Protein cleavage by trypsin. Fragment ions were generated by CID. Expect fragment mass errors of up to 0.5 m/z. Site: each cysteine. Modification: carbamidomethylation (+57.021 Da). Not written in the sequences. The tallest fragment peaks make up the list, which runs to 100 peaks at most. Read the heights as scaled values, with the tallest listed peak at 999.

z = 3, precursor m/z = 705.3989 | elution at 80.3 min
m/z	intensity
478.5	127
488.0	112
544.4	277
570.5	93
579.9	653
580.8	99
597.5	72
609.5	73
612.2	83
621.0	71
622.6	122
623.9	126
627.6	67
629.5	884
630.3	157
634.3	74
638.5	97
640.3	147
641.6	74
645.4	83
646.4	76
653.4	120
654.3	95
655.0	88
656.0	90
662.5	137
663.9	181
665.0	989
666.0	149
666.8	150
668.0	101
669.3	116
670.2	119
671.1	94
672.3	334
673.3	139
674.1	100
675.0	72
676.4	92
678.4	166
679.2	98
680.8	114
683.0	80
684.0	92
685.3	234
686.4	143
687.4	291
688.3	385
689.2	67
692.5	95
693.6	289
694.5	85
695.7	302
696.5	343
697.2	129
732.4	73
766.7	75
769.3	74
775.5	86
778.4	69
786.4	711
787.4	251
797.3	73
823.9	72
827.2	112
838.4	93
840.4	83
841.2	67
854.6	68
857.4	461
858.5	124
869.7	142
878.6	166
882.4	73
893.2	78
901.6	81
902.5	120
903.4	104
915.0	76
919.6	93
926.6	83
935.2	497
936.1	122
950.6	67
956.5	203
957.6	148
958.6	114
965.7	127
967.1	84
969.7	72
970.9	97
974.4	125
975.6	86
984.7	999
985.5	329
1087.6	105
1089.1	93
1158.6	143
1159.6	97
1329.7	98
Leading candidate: IAAGFTTGALAIAVANPTDLVK
Confidence: probable
Next best: none found
Formula: C96H160N24O29
Calculated monoisotopic mass: 2113.1783 Da
Mass error: -1.6 ppm
Backbone bonds with an ion: 11 of 21
Measured neutral mass: 2113.175 Da
Residues the ladder does not order: I1-A2, A3-G4, F5-A11, P17-D19
Labelled peaks: 672.3 -> y6; 786.4 -> y7; 857.4 -> y8; 956.5 -> y9; 901.6 -> y18^2; 965.7 -> y20^2; 974.4 -> b11; 488.0 -> b11^2; 1087.6 -> b12; 544.4 -> b12^2; 1158.6 -> b13; 579.9 -> b13^2; 629.5 -> b14^2; 665.0 -> b15^2; 878.6 -> b19^2; 935.2 -> b20^2; 984.7 -> b21^2; 634.3 -> a7; 673.3 -> y6+i; 787.4 -> y7+i; 858.5 -> y8+i; 957.6 -> y9+i; 975.6 -> b11+i; 1159.6 -> b13+i